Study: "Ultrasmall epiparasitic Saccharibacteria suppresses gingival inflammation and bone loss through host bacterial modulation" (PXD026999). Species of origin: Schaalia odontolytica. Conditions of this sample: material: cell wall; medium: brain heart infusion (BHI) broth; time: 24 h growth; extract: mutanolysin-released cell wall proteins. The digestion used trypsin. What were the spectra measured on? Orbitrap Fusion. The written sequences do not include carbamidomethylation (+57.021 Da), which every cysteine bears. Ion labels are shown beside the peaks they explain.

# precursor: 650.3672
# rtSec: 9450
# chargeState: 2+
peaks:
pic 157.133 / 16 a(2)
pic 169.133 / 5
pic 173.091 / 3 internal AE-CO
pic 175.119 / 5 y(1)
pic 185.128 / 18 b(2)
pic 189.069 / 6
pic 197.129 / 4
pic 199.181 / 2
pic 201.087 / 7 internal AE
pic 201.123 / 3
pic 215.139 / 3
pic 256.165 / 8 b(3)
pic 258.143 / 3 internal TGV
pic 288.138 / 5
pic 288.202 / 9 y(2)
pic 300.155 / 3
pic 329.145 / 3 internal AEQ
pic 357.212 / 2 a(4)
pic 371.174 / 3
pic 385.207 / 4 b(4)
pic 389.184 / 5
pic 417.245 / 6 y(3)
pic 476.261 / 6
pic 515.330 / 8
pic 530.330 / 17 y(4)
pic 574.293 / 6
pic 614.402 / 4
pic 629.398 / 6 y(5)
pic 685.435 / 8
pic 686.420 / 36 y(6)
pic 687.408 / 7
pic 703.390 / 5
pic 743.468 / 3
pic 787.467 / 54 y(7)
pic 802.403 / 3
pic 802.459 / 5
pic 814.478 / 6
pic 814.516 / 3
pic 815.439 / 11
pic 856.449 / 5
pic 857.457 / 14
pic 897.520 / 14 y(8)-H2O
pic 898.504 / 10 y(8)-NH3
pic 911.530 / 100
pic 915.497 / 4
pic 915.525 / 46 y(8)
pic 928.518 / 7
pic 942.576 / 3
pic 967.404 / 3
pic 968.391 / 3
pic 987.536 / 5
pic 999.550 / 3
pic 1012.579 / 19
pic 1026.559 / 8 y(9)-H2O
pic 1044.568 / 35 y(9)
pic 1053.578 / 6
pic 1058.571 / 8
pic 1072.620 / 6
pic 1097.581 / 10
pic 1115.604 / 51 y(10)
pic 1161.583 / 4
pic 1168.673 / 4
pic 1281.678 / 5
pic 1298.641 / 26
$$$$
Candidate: ALAEQTGVLELR - 0.99
Modified residues: none; Elemental formula: C56H98N16O19; Matched intensity: 51%; Bonds covered: 10 of 11; Species: Schaalia odontolytica; Neutral mass: 1298.720 Da; Cleavage: one end was not made by the enzyme